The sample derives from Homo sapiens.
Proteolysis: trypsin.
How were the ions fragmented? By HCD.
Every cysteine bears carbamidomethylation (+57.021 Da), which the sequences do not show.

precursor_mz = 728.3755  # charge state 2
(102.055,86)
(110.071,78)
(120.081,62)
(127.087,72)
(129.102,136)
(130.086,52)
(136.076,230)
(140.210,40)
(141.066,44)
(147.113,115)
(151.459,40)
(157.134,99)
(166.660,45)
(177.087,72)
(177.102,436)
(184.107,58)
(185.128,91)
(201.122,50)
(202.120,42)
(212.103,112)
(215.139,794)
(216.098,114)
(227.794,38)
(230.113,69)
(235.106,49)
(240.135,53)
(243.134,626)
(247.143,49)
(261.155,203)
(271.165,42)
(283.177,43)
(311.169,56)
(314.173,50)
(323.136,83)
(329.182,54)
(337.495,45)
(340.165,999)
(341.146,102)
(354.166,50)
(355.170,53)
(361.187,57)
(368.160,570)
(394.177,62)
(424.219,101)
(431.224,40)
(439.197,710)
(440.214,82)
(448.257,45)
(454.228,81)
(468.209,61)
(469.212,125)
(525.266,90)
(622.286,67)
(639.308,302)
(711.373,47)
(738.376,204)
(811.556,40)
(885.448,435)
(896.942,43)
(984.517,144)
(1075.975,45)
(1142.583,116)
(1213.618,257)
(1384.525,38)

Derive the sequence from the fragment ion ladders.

The 2+ precursor ion, m/z 728.3755, has neutral mass 1454.736 Da.

y-ion ladder, read starting at the C-terminus, from H2O plus a proton (19.018):
y1 147.113: +128.095 = K
y2 261.155: +114.042 = N
y3 424.219: +163.064 = Y
y4 525.266: +101.047 = T
y5 639.308: +114.042 = N
y6 738.376: +99.068 = V
y7 885.448: +147.072 = F
y8 984.517: +99.069 = V
y10 1142.583: +158.066 = a gap (could be A + S, or G + T, in either order)
y11 1213.618: +71.035 = A
From the last y ion to the intact peptide (MH+): 242.13 = a gap (could be E + L/I, or K + N, in either order)

b-ion ladder, read starting at the N-terminus, from a single proton (1.007):
b2 243.134: +242.127 = a gap (could be E + L/I, or K + N, in either order)
b3 314.173: +71.039 = A

From these steps alone: <242.127>A<158.066>VFVNTYNK.

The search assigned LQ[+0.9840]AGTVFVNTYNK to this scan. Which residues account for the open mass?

Gap 242.127 -> LQ[+0.9840] (242.127)
Gap 158.066 -> GT (158.069)
Calculated mass 1454.741 Da; observed 1454.736 Da.

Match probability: 0.99
Labelled peaks: 147.113 y1, 261.155 y2, 424.219 y3, 525.266 y4, 639.308 y5, 738.376 y6, 885.448 y7, 984.517 y8, 1142.583 y10, 1213.618 y11, 243.134 b2, 314.173 b3, 129.102 y1-H2O, 130.086 y1-NH3, 622.286 y5-NH3, 354.166 b4-NH3, 454.228 b5-H2O, 215.139 a2, 201.122 internal TV, 212.103 internal AGT-H2O, 216.098 internal NT, 230.113 internal AGT, 247.143 internal VF, 329.182 internal AGTV, 361.187 internal FVN, 120.081 imm F, 136.076 imm Y